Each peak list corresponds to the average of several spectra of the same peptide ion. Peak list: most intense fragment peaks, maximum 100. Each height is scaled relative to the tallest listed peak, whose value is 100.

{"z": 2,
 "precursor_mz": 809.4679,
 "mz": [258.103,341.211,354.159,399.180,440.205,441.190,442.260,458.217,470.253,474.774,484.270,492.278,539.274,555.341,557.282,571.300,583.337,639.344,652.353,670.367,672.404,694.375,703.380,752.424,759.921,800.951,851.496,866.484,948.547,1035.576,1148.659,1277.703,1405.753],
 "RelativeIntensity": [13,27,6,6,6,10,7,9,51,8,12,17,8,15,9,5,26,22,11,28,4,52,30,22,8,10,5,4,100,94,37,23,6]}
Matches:
1. VLQELSPVLFTLMK - almost certain, 99%
Modified residues: none
Theoretical neutral mass: 1616.9212 Da
Intensity explained: 92%
Bonds covered: 10 of 13
Interpreted peaks: 258.103: QE internal | 341.211: b3 | 442.260: a4 | 458.217: QELS internal | 470.253: b4 | 474.774: y8++ | 484.270: LQEL internal | 492.278: y4 | 555.341: a5 | 583.337: b5 | 639.344: y5 | 652.353: b6-H2O | 670.367: b6 | 694.375: y12-H2O++ | 703.380: y12++ | 752.424: y6 | 759.921: y13++ | 800.951: precursor-NH3++ | 851.496: y7 | 866.484: b8 | 948.547: y8 | 1035.576: y9 | 1148.659: y10 | 1277.703: y11 | 1405.753: y12

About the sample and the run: The sample material stems from Zea mays. MS/MS fragmentation: CID.